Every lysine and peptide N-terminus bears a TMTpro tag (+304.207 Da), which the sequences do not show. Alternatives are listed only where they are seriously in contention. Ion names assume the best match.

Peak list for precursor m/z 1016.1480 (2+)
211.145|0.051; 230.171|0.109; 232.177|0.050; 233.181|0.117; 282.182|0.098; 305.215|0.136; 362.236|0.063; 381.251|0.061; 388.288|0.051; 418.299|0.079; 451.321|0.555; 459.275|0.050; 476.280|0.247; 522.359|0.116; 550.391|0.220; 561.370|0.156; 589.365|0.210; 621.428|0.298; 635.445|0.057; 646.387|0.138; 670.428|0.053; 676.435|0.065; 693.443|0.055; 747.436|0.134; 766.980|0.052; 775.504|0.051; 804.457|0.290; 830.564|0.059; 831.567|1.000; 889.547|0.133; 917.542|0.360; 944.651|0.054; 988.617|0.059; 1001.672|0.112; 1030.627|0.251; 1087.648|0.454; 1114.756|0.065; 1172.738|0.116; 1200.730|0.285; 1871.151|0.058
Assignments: 451.321 (y1 +K) | 550.391 (y2 +V) | 621.428 (y3 +A) | 831.567 (y5 +PL) | 944.651 (y6 +L) | 1001.672 (y7 +G) | 1114.756 (y8 +L) | 362.236 (b1 +G) | 476.280 (b2 +N) | 589.365 (b3 +I) | 646.387 (b4 +G) | 747.436 (b5 +T) | 804.457 (b6 +G) | 917.542 (b7 +L) | 1030.627 (b8 +L) | 1087.648 (b9 +G) | 1200.730 (b10 +L) | 561.370 (a3) | 889.547 (a7) | 1172.738 (a10) | 211.145 (int. LP) | 282.182 (int. PLA) | 381.251 (int. LGLP) | 305.215 (intact tag)
Assignment: GNIGTGLLGLPLAVK
ID confidence: secure, 99%
Also possible: none found
PTMs: only the fixed ones | Mass error: +3.2 ppm | Share of listed intensity explained: 84% | Bonds covered: 13 of 14 | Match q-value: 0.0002 | Protein: Proton-coupled amino acid transporter 1 (Slc36a1, Q8K4D3) | Position in protein: 58-72 | Organism: Mus musculus | Stretches of unproven order: P11-L12

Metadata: Sample origin: Mus musculus. Experimental condition: run type: fraction series; material: liver; fraction: 22. Proteins were digested with trypsin. Data were collected with HCD fragmentation on Orbitrap Exploris 480.